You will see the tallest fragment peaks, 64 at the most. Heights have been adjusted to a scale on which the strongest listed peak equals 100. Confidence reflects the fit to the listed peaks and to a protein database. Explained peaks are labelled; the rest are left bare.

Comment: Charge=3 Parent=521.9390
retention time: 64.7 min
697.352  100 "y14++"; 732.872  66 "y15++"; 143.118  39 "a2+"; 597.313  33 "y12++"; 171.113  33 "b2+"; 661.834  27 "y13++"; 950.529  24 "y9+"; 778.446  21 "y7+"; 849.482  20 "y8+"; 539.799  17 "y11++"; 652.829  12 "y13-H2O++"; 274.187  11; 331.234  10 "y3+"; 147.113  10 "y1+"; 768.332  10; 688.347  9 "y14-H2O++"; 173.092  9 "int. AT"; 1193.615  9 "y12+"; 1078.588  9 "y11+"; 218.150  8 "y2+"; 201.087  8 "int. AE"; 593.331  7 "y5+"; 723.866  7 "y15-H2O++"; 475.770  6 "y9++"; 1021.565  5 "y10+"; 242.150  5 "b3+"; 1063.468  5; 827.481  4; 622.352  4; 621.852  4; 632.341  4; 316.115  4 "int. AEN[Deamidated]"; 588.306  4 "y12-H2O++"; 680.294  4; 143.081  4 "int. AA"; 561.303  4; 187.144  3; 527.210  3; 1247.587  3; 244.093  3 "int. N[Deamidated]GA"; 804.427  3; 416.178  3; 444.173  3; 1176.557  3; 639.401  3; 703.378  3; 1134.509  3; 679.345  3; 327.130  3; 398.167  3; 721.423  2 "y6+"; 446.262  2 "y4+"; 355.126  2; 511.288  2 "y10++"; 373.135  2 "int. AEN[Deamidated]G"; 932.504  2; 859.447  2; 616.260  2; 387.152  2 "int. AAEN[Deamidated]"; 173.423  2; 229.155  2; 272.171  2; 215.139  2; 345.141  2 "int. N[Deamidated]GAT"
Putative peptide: VAAEN[Deamidated]GATAGKFDLAK
Confidence in the match: 0.99
Close rivals: nothing close
PTMs: deamidation on N5
Formula: C68H110N18O24
Calculated mass: 1562.7940 Da
Share of listed intensity explained: 83%
Backbone bonds with an ion: 15 of 15
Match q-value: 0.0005

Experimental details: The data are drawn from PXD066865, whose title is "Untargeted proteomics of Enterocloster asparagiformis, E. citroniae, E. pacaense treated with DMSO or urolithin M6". Experimental condition: material: cell lysate; treatment: vehicle (DMSO); time: 4 h. Peptides were generated by digestion with trypsin. Instrument: Orbitrap Fusion.